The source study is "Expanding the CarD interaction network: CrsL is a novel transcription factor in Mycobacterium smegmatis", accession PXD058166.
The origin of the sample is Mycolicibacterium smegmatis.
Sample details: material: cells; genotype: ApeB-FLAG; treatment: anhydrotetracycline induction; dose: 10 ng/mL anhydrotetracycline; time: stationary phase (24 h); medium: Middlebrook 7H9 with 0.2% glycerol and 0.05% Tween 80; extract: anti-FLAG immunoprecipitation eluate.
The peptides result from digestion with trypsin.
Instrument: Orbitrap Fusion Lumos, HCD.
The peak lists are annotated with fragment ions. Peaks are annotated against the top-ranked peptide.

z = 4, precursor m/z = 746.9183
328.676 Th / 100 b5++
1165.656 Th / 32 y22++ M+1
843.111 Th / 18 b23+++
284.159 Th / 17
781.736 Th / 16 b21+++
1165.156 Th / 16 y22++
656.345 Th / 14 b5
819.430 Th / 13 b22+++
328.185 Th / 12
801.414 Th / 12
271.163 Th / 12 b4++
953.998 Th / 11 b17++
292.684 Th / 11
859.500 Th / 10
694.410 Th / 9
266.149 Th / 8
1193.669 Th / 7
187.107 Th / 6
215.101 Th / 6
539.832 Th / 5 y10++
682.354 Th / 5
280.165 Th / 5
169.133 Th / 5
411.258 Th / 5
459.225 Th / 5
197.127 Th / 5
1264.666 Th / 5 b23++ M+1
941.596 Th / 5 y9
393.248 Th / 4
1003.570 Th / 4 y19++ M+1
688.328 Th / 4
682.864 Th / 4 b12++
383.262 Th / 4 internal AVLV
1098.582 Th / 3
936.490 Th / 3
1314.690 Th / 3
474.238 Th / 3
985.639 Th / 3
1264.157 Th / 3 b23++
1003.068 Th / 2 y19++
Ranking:
1) RRLDDPQVAEALNSLLDHADLLAVLVK, 90%
Modifications: none
Calculated mass: 2983.6455 Da
Error: -0.5 ppm
Backbone bonds with an ion: 9 of 26
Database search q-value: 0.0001
Observed mass: 2983.644 Da
Stretches of unproven order: R1-D4, P6-V8, A9-L12, N13-D17, A19-L21, V24-K27